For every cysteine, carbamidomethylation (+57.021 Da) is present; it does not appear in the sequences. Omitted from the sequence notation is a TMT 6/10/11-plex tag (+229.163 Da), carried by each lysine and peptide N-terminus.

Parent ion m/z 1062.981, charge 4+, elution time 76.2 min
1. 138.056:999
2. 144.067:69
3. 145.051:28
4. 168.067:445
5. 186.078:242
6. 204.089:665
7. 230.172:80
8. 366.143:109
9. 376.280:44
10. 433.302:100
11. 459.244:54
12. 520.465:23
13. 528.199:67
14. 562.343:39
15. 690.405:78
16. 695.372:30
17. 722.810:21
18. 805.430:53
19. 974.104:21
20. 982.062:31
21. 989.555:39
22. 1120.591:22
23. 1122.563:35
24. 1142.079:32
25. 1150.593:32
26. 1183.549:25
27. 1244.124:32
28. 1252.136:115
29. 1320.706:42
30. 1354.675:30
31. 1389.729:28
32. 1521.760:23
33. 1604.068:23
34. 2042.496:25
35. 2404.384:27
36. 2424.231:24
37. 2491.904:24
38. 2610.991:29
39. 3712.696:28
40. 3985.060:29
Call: NDMYNITVMAIDQEGK, glycosylated (about 1947 Da of glycan, composition uncertain), taking the precursor as the M+2 isotope peak
Reliability: 0.90
Observed mass: 4247.895 Da
Peaks accounted for: 138.056 = HexNAc fragment oxonium | 144.067 = HexNAc fragment oxonium | 168.067 = HexNAc-2H2O oxonium | 186.078 = HexNAc-H2O oxonium | 204.089 = HexNAc oxonium | 230.172 = intact tag | 366.143 = HexHexNAc oxonium | 376.280 = y1 | 433.302 = y2 | 459.244 = b2 | 528.199 = Hex2HexNAc oxonium | 562.343 = y3 | 690.405 = y4 | 805.430 = y5 | 989.555 = y7 | 1120.591 = y8 | 1150.593 = Y0^2+ | 1252.136 = Y1^2+ | 1320.706 = y10

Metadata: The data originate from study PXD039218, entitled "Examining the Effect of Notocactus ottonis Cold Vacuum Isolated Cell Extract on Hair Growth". Topical application of a cactus (Notocactus ottonis) cell extract, minoxidil (positive control) or vehicle was tested for hair growth in mice. Back skin was sampled at 1, 2 and 3 weeks for TMT-based proteomics. The sample: organism: Mus musculus; material: skin; treatment: vehicle (propylene glycol, ethanol, water); time: 1 week; fraction: 4. The peptides come from proteins digested with trypsin. Instrument: Q Exactive (fragmentation by HCD).